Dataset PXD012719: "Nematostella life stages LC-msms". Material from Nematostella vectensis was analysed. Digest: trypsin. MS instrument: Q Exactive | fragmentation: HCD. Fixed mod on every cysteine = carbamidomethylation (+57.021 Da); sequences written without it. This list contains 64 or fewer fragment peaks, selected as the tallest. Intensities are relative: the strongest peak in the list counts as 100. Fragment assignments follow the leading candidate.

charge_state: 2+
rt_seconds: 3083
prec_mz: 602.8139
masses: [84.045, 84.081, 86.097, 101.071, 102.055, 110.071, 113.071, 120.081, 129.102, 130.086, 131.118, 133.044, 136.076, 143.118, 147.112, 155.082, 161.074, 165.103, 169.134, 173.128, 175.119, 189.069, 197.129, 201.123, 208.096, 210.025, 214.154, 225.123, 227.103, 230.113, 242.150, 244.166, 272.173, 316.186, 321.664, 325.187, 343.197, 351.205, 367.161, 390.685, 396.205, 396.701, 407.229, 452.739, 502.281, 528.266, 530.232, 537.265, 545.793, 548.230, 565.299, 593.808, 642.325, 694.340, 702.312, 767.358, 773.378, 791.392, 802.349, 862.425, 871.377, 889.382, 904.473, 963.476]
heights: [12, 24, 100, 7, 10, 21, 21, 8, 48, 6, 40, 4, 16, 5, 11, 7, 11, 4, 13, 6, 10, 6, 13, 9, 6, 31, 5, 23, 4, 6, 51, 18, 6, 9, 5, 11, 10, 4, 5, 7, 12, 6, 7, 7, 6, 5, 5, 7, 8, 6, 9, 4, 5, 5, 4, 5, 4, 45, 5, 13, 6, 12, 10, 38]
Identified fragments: y1 147.112; y2 244.166; y3 407.229; y5 565.299; y6 694.340; y7 791.392; y8 862.425; y9 963.476; b2 242.150; b3 343.197; y1-18 129.102; y1-17 130.086; y7-18 773.378; y10-18^2+ 537.265; b2-17 225.123; b3-18 325.187; a2 214.154; p-18^2+ 593.808; int(PE) 227.103; int(QT) 230.113; imm(E-18) 84.045; imm(K-17) 84.081; imm(L/I) 86.097; imm(Q) 101.071; imm(E) 102.055; imm(Y) 136.076
Suggested sequence: LQTAPEGTYPK
Confidence: 99%
Mods: none; Theoretical neutral mass: 1203.6136 Da; Explained intensity: 59%; Measured neutral mass: 1203.613 Da; Stretches of unproven order: L1-Q2, G7-T8